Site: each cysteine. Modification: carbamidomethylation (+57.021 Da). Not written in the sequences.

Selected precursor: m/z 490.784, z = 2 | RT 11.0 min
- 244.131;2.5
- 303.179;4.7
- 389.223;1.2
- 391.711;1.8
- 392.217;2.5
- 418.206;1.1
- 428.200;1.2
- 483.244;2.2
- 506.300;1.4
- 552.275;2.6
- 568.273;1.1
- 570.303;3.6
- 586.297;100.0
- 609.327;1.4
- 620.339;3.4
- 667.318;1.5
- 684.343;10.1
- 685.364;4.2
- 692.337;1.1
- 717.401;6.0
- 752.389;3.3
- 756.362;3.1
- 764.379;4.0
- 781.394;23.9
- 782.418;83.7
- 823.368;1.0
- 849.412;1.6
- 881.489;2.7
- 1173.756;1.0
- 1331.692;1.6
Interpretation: VVPVPADQR
Estimated probability: 99%
Next best: n/a
Formula: C43H73N13O13
Monoisotopic mass: 979.5451 Da
Share of listed intensity explained: 71%
Bond coverage: 6 of 8
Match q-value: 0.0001
Measured neutral mass: 979.553 Da
Order not fixed by the main ion series: P5-A6, Q8-R9
Peak assignments: 303.179 (y(2)), 391.711 (y(7)^2), 418.206 (y(3)), 586.297 (y(5)), 685.364 (y(6)), 782.418 (y(7)), 881.489 (y(8))

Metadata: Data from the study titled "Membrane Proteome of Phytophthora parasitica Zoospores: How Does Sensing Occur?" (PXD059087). The specimen is from Phytophthora nicotianae. Experimental condition: material: zoospore flagella membrane fraction; time: zoospore stage; medium: V8 liquid medium, then 2% water agar for 7 days, zoospores released in water; extract: membrane-enriched (Mem-PER), SDS-PAGE gel band in-gel tryptic digest. enzyme=trypsin. Spectrometer: timsTOF Pro.